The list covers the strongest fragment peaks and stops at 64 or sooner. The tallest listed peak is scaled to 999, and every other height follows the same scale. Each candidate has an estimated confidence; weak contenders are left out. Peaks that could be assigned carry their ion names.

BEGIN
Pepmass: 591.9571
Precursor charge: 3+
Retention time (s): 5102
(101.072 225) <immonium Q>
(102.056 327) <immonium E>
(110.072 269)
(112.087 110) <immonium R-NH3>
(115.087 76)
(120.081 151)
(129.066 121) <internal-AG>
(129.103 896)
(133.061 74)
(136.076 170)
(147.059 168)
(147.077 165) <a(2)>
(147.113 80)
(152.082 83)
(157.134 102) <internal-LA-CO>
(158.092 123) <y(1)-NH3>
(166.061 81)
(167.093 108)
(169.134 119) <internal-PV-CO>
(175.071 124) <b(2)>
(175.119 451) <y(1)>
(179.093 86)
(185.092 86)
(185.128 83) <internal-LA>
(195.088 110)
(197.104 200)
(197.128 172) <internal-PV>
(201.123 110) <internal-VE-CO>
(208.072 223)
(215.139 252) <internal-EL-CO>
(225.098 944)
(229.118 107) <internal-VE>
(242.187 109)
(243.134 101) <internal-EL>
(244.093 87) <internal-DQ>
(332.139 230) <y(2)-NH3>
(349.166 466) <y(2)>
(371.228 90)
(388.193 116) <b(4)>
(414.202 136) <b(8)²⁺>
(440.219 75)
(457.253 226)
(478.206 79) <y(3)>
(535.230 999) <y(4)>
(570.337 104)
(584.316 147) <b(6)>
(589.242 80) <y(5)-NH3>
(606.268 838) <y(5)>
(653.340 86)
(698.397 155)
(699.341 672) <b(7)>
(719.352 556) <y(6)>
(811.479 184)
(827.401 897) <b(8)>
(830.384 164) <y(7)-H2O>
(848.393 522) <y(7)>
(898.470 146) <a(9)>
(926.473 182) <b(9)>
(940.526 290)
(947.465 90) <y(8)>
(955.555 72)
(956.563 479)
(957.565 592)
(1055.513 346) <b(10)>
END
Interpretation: SSGRPVDQVELAGEC(pam)R, probability 0.90
Modifications: propionamide on C15; Calculated mass: 1772.8475 Da; Share of listed intensity explained: 60%; Bond coverage: 12 of 15; Protein: Bifunctional protein PutA (putA, A0A0H3LL36); Organism: Bordetella bronchiseptica

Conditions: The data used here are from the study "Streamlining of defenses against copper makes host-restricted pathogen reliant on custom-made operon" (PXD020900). The sample comes from Bordetella bronchiseptica. The digestion used trypsin. The spectra were recorded on Q Exactive.